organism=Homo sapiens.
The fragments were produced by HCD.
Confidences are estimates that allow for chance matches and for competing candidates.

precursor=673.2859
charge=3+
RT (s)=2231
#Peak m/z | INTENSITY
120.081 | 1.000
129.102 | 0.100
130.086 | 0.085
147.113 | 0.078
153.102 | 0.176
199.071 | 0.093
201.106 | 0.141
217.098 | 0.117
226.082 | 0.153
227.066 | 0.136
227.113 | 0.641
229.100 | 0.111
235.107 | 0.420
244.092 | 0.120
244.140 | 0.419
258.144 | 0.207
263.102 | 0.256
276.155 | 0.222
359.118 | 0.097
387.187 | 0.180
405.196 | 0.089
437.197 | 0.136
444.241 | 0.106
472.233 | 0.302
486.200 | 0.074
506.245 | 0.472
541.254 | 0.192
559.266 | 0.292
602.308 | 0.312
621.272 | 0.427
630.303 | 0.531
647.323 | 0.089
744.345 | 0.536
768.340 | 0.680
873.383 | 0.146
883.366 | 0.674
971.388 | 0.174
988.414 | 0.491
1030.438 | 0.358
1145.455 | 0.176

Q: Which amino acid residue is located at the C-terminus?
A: K = lysine.

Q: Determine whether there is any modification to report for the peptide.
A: No modifications to list.

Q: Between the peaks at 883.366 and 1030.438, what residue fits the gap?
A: gap=147.072; residue=phenylalanine (F); residue mass=147.068

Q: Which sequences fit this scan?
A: SRPMSANEDFDFDTEEK
Match confidence: very high

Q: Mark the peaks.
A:
- 120.081: imm F
- 768.340: y6
- 883.366: y7
- 227.113: b2-NH3
- 744.345: b7
- 630.303: b6
- 988.414: b9
- 506.245: y4
- 621.272: y5
- 235.107: int. DF-CO
- 244.140: b2
- 1030.438: y8
- 602.308: a6
- 472.233: b4
- 559.266: b5
- 263.102: int. DF
- 276.155: y2
- 258.144: y2-H2O
- 541.254: b5-H2O
- 387.187: y3-H2O
- 1145.455: y9
- 971.388: b9-NH3
- 226.082: int. NE-H2O
- 873.383: b8
- 201.106: int. PM-CO
- 437.197: b8++
- 244.092: int. NE
- 229.100: int. PM
- 444.241: a4
- 129.102: y1-H2O
- 359.118: int. NED
- 405.196: y3
- 130.086: y1-NH3
- 147.113: y1
- 486.200: b9-NH3++

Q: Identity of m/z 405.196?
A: m/z 405.196, ion y3, the last 3 residues (EEK), charge 1+.